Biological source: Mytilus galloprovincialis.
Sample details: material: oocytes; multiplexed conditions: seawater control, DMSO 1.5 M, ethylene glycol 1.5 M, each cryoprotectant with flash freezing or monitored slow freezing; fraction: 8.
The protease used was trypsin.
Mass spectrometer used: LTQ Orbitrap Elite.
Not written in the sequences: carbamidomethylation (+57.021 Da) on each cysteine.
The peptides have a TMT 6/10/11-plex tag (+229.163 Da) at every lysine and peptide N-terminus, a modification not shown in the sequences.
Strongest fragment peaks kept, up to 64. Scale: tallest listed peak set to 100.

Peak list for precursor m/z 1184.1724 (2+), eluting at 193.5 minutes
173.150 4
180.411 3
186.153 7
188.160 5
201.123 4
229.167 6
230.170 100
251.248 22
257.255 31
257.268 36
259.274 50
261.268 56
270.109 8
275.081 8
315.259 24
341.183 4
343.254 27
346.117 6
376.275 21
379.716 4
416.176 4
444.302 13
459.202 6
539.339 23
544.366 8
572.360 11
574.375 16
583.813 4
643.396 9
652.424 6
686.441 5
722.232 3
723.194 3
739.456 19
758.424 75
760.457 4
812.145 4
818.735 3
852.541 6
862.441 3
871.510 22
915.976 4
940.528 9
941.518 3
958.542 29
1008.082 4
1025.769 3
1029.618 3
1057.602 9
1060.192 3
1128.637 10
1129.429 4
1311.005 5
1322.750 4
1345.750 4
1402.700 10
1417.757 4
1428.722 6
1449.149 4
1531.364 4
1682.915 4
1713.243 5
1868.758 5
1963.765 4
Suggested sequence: ITQADISVACNLLSLYK 99%
Modifications: only the fixed ones
Formula: C100[13C]8H181N23[15N]2O31S
Calculated mass: 2366.3285 Da
Mass error: +0.7 ppm
Bonds covered: 14 of 16
Protein match: Elongation factor 1-gamma (MGAL_10B038562, A0A8B6FH66)
Location: 153-169
Taxon: Mytilus galloprovincialis
Order not shown by the fragments: C10-L12
Assignments: 376.275 (y1) | 539.339 (y2) | 652.424 (y3) | 739.456 (y4) | 852.541 (y5) | 343.254 (b1) | 444.302 (b2) | 572.360 (b3) | 643.396 (b4) | 758.424 (b5) | 871.510 (b6) | 958.542 (b7) | 1057.602 (b8) | 1128.637 (b9) | 940.528 (b7-H2O) | 941.518 (b7-NH3) | 315.259 (a1) | 544.366 (a3) | 1029.618 (a8) | 201.123 (internal IS) | 275.081 (internal CN) | 346.117 (internal ACN) | 416.176 (internal TQAD) | 459.202 (internal ACNL) | 230.170 (whole tag)